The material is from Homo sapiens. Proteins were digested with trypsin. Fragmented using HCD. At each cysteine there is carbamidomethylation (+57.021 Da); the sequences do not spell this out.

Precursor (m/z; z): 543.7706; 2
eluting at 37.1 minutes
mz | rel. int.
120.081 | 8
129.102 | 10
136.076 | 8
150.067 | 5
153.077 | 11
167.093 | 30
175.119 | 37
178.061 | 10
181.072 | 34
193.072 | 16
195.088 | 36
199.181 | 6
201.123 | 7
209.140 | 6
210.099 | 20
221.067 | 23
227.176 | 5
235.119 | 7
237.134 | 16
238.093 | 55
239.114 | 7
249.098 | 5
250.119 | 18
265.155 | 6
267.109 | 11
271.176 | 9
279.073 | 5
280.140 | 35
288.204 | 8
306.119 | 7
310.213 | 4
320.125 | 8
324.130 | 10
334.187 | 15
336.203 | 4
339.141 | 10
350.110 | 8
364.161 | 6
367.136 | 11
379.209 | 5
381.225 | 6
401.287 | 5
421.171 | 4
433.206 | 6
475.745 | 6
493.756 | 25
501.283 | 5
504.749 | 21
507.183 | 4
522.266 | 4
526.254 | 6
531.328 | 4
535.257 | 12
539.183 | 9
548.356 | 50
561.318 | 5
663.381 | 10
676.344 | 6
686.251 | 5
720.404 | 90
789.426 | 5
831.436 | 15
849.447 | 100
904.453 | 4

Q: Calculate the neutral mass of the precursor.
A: 1085.527 Da, obtained as 2 × (m/z − 1.00728).

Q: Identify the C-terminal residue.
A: Residue: arginine (R).

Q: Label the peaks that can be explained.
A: 849.447 y7, 720.404 y6, 238.093 b2, 548.356 y4, 175.119 y1, 493.756 y8++, 210.099 a2, 831.436 y7-H2O, 535.257 parent-NH3++, 367.136 b3, 267.109 int. HE, 663.381 y5, 324.130 int. HEG, 339.141 a3, 539.183 b5, 271.176 y2-NH3, 288.204 y2, 120.081 imm. F, 320.125 int. GDF, 306.119 int. HEG-H2O, 239.114 int. HE-CO, 433.206 int. GDFL, 199.181 int. LI-CO, 401.287 y3, 686.251 b6, 227.176 int. LI, 249.098 int. HE-H2O, 531.328 y4-NH3

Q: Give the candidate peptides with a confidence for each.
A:
  (+43.01)-GHEGDFLIR (0.99)

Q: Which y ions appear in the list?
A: y1, y2, y3, y4, y5, y6, y7 and y8.

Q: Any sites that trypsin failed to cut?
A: Count: 0.

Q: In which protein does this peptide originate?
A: SH2/SH3 adapter protein NCK1 (NCK1, P16333), residues 300 to 308.